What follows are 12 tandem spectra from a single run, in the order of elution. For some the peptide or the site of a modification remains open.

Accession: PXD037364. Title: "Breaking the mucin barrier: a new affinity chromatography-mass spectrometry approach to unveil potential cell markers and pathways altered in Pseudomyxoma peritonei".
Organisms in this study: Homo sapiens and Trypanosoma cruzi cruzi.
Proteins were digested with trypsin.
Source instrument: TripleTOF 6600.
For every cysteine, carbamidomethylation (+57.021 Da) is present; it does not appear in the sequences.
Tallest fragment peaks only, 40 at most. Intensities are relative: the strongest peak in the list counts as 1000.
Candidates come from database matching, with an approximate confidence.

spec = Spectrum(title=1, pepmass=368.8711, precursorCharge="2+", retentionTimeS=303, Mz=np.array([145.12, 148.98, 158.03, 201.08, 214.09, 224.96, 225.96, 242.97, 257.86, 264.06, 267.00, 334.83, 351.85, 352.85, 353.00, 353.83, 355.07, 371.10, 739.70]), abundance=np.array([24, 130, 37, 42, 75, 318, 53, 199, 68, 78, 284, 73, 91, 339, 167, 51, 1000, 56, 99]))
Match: unassigned
Observed mass: 735.728 Da

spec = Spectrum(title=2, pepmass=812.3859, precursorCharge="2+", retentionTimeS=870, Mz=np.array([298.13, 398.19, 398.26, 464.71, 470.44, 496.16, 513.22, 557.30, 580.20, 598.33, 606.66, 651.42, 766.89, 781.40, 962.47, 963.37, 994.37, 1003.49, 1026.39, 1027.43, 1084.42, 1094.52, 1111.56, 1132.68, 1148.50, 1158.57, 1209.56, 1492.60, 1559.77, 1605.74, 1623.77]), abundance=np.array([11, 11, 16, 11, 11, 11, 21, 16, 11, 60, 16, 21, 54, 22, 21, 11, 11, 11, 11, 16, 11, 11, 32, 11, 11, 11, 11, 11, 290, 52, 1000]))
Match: M(+15.99)LHDNRNEPTQPR (85%) / another sequence or form (15%)
Modifications: oxidation on M1 | Elemental formula: C65H106N24O23S | Calculated mass: 1622.7583 Da | Intensity explained: 63% | Observed mass: 1622.757 Da | Order taken from the database: M1-H3, N5-E8, P9-R13
Fragment ions:
598.33 y5
1111.56 y9
398.19 b3
513.22 b4
1094.52 y9-NH3
1209.56 y10-NH3
1623.77 precursor

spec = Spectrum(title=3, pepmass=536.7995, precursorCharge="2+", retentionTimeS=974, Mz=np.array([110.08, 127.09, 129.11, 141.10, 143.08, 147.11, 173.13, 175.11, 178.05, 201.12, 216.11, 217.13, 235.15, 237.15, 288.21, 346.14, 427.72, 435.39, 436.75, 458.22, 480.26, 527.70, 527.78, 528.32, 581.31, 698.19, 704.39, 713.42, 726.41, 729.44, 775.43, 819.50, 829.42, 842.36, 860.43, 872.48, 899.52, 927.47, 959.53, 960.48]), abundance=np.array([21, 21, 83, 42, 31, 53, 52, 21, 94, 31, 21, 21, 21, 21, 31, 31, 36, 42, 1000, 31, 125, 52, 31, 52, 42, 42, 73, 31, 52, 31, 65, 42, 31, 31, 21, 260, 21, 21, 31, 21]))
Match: unknown
Observed mass: 1071.584 Da

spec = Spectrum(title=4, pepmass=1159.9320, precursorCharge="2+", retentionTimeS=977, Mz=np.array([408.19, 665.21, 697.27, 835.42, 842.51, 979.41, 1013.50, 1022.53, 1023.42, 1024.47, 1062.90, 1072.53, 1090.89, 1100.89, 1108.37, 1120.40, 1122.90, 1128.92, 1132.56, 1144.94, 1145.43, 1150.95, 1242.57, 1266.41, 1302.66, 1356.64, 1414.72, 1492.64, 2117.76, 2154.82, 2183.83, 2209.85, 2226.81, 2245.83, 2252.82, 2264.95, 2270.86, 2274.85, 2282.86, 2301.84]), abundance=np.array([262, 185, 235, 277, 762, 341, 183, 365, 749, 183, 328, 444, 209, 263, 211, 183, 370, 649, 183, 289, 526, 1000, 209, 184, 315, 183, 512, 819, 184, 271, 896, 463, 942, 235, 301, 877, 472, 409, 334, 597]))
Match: unknown
Observed mass: 2317.849 Da

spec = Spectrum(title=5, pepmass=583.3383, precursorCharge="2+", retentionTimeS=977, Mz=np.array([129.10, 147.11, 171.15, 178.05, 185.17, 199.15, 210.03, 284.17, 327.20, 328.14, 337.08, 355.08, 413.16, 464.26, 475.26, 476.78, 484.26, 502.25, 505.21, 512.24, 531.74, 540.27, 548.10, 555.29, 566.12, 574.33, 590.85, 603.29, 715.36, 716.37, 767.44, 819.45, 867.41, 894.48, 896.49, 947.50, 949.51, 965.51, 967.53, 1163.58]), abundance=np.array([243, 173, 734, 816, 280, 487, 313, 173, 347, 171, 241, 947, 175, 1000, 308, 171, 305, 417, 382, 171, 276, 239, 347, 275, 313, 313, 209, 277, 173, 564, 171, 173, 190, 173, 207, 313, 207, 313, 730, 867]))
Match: unassigned
Observed mass: 1164.662 Da

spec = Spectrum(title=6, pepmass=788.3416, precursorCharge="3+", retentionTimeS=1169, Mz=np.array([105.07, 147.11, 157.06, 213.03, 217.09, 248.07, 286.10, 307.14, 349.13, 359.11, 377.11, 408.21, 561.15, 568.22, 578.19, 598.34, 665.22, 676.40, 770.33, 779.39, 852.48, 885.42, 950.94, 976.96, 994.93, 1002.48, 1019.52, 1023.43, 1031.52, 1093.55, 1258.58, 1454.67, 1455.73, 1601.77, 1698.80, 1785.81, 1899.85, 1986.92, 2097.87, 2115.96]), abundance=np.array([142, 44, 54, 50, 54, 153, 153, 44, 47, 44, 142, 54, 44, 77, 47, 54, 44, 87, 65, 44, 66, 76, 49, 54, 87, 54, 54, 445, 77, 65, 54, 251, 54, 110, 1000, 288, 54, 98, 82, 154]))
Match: unidentified
Observed mass: 2362.003 Da

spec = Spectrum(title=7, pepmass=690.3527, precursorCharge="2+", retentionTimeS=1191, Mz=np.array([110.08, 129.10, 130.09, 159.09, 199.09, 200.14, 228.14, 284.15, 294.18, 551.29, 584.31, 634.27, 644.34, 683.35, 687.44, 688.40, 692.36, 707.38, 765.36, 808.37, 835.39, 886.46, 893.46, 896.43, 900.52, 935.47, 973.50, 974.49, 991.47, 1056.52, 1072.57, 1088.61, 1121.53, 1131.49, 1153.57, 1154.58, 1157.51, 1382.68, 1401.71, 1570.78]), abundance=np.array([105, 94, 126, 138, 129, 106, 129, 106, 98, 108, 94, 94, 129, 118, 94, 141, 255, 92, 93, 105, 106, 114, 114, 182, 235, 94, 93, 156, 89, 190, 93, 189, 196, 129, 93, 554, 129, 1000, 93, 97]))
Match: KQTSGTSNTRGSR (60%) / another sequence or form (40%)
Observed mass: 1378.691 Da
Fragment ions:
935.47 y9

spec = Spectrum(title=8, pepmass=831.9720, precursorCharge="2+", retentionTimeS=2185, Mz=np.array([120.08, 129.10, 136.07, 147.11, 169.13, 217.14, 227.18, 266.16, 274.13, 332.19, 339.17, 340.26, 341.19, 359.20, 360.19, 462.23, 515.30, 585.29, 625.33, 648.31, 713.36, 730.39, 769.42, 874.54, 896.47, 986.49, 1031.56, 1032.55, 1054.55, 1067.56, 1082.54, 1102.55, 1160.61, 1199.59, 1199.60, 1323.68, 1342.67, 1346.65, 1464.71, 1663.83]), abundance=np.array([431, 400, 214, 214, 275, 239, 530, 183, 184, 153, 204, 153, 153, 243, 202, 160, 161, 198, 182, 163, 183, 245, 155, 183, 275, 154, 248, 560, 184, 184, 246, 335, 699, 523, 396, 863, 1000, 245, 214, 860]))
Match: none found
Observed mass: 1661.929 Da

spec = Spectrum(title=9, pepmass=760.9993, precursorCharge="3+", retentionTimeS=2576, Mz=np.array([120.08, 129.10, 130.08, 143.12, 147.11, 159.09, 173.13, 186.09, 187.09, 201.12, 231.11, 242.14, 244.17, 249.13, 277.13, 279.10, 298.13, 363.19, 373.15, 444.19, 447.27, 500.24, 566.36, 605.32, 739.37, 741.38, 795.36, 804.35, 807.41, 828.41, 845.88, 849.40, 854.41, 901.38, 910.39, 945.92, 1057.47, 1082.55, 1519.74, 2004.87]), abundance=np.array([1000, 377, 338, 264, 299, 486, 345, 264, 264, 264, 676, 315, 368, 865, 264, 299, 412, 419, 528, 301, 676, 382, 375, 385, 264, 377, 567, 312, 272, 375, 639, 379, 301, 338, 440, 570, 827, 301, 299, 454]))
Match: unknown
Observed mass: 2279.976 Da

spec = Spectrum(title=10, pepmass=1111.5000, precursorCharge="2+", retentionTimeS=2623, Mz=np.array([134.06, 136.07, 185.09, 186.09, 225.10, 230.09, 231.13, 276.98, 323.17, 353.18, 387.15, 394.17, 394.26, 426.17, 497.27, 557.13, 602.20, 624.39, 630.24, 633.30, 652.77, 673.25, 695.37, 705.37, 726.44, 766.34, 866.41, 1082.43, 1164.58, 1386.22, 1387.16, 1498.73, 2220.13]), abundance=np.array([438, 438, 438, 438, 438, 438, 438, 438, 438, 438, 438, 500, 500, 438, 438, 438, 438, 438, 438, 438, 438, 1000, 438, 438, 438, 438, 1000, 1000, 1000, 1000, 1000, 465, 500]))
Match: none found
Observed mass: 2220.985 Da

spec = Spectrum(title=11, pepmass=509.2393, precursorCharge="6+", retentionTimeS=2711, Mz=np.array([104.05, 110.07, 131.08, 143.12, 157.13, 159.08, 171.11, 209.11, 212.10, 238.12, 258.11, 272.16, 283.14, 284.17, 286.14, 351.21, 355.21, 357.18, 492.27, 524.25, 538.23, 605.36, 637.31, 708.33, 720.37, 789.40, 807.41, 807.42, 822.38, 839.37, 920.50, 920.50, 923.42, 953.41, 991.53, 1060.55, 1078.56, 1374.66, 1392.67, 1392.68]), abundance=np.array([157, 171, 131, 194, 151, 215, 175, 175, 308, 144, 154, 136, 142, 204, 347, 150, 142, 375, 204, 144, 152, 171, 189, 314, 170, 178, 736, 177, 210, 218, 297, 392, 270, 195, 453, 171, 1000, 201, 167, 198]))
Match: unknown
Observed mass: 3049.392 Da

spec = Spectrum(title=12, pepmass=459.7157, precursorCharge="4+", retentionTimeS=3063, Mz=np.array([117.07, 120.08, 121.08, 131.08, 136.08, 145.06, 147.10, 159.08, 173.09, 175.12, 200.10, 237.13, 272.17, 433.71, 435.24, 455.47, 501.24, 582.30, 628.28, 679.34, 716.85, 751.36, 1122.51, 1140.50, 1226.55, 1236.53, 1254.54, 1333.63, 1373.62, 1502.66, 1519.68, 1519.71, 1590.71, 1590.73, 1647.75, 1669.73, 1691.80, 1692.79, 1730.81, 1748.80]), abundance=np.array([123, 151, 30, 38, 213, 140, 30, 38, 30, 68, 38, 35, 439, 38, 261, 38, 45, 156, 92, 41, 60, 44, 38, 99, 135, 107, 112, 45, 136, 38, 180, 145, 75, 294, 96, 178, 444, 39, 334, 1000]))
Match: unassigned
Observed mass: 1834.834 Da